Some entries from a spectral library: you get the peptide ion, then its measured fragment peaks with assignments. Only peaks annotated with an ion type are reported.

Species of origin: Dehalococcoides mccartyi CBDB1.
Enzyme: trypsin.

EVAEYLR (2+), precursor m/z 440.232
136.08:0.05 "immonium Y"
173.09:0.09 "AE-CO internal"
175.12:0.20 "y1"
201.09:0.19 "AE internal"
201.12:0.53 "a2"
211.11:0.09 "b2-H2O"
229.12:0.06 "b2"
271.18:0.03 "y2-NH3"
282.14:0.05 "b3-H2O"
288.20:0.18 "y2"
317.17:0.02 "y5-H2O 2+"
364.15:0.04 "AEY internal"
366.70:0.02 "y6-H2O 2+"
411.19:0.03 "b4-H2O"
431.23:0.03 "parent-H2O 2+"
434.24:0.03 "y3-NH3"
451.27:0.69 "y3"
562.30:0.10 "y4-H2O"
580.31:0.39 "y4"
633.34:0.07 "y5-H2O"
651.35:1.00 "y5"
750.41:0.02 "y6"
Certainty: very strong, 99%

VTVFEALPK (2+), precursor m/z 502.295
147.11:0.05 "y1"
173.13:0.67 "a2"
183.11:0.18 "b2-H2O"
201.12:0.41 "b2"
219.15:0.07 "VF-CO internal"
226.15:0.09 "y2-H2O"
244.17:0.51 "y2"
247.14:0.05 "VF internal"
277.12:0.04 "FE internal"
282.18:0.25 "b3-H2O"
348.16:0.12 "FEA internal"
357.25:0.08 "y3"
402.24:0.08 "y7 2+"
428.29:0.10 "y4"
447.23:0.10 "VFEA internal"
461.24:0.09 "FEAL internal"
557.33:0.18 "y5"
704.40:0.88 "y6"
803.47:1.00 "y7"
904.51:0.51 "y8"
Certainty: very strong, 99%